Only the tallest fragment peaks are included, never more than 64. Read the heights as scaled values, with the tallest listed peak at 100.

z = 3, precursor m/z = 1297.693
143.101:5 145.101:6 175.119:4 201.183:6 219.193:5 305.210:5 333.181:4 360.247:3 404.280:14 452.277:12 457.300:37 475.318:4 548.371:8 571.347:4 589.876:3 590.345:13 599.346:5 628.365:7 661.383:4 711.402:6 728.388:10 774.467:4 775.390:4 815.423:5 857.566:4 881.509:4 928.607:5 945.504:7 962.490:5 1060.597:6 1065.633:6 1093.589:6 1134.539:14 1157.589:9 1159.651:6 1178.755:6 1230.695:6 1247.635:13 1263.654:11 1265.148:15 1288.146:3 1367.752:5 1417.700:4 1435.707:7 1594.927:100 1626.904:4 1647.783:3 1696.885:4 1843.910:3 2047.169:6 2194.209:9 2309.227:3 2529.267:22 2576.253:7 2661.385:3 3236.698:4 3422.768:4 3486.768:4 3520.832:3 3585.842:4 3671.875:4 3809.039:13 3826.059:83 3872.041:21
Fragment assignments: y1 = 175.119, y4 = 857.566, y5 = 928.607, y7 = 1178.755, y7(2+) = 589.876, y16 = 2047.169, y17 = 2194.209, y18 = 2309.227, y30 = 3486.768, b1 = 404.280, b2 = 475.318, b3 = 590.345, b4 = 661.383, b5 = 774.467, b8 = 1060.597, b9 = 1159.651, b10 = 1230.695, b11 = 1367.752, b14 = 1696.885, b15 = 1843.910, b2-H2O = 457.300, b16-NH3(2+) = 962.490, b29-NH3 = 3585.842, tag ion = 305.210
Top hit: (itraq8)-VADALTNAVAHVDDM(ox)PNALSALSDLHAHK(itraq8)LR with an M+1 precursor
Probability correct: 0.99
Modified residues: an iTRAQ 8-plex tag on the N-terminus, oxidation on M15 and an iTRAQ 8-plex tag on K29
Bond coverage: 16 of 30
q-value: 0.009
Protein match: Hemoglobin subunit alpha (HBA1, P69905)
Precursor neutral mass: 3890.057 Da (M+1 peak)

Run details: Derived from Homo sapiens. Conditions of this sample: material: wound scraping; clinical group: neuropathic diabetic foot ulcer. Digest: trypsin. Mass spectrometer used: Q Exactive. Processing: isotope clusters collapsed and converted to charge 1; other peaks left as measured.